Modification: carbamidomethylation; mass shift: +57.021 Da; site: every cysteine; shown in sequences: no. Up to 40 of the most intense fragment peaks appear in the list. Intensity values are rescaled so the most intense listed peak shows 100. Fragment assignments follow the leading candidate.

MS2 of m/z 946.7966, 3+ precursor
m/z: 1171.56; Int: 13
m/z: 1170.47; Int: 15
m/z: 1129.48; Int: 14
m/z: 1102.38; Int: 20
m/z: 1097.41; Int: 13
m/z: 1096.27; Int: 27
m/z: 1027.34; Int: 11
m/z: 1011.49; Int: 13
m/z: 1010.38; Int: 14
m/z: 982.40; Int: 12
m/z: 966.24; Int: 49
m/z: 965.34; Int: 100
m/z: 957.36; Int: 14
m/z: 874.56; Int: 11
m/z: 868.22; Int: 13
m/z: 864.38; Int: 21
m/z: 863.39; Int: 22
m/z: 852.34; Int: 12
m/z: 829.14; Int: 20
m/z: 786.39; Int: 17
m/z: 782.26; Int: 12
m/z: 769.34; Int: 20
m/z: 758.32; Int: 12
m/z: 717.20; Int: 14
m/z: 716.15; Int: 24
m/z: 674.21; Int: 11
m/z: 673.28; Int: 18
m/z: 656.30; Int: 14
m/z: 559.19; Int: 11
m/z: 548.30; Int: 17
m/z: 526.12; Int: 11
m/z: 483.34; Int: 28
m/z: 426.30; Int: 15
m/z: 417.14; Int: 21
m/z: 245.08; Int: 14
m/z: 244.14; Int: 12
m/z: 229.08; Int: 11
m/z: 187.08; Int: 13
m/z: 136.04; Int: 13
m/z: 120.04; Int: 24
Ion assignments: Imm-F = 120.04 | Imm-Y = 136.04 | y8^2 = 483.34 | b5 = 526.12 | b6-NH3 = 656.30 | b6 = 673.28 | a7 = 758.32 | b7-NH3 = 769.34 | b7 = 786.39 | y7 = 868.22 | y8 = 965.34 | y8 isotope = 966.24 | y18^2 = 1027.34 | y9 = 1096.27 | y9 isotope = 1097.41
Ranked matches:
#1 LLNNAFIPFGDIADIQMPADYESQR [90%]
Precursor error: -0.5 ppm; Matched intensity: 49%; Bonds covered: 6 of 24; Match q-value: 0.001; Protein match: Peptidyl-prolyl cis-trans isomerase E (cyp33, Q9V3G3); Position in protein: 21-45

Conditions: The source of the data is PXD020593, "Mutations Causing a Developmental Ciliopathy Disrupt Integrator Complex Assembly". Organisms in this study: Drosophila melanogaster and Homo sapiens. Proteolysis: trypsin. The peptides were measured on Orbitrap Fusion. The fragment scans are low resolution (about ±0.5 m/z).